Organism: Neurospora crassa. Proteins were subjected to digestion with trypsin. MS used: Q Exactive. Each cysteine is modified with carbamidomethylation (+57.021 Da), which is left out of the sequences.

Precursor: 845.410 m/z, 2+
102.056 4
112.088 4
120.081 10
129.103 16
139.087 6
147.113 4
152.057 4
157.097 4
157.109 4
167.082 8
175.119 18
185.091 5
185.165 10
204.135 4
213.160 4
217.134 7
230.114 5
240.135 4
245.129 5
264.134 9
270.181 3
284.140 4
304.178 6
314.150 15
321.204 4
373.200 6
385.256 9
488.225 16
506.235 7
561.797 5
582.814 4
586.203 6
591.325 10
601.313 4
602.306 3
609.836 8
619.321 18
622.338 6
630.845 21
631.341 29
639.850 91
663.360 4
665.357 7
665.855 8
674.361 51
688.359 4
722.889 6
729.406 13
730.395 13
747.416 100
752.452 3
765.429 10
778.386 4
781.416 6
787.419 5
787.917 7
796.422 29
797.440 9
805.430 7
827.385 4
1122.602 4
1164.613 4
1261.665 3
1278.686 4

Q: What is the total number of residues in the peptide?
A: 15 residues in total.

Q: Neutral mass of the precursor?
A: The value is 1688.805 Da, the product of (m/z − 1.00728) and 2.

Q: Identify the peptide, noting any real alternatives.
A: FPS[Phospho]PPSSASPNRPLR 0.99

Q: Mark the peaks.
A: imm R-NH3 at 112.088, imm F at 120.081, int(PS-CO) at 157.097, y_1-H2O at 157.109, int(PS-H2O) at 167.082, y_1 at 175.119, int(PS) at 185.091, a_2 at 217.134, b_2 at 245.129, b_3-H3PO4 at 314.150, y_3 at 385.256, y_11-NH3++ at 582.814, y_11++ at 591.325, y_12-H2O++ at 630.845, y_12-NH3++ at 631.341, y_12++ at 639.850, y_13-H3PO4++ at 674.361, y_14-H3PO4++ at 722.889, y_6 at 752.452, precursor-H3PO4++ at 796.422, y_11-NH3 at 1164.613, y_12-NH3 at 1261.665, y_12 at 1278.686

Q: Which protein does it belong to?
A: Cyclin-domain-containing protein (NCU09288, Q7S0R1), residues 118 to 132.

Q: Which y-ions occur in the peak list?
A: y1, y3, y6, y11 and y12.

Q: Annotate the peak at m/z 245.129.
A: m/z 245.129 is labelled b_2, which refers to the first 2 residues (FP), charge 1+.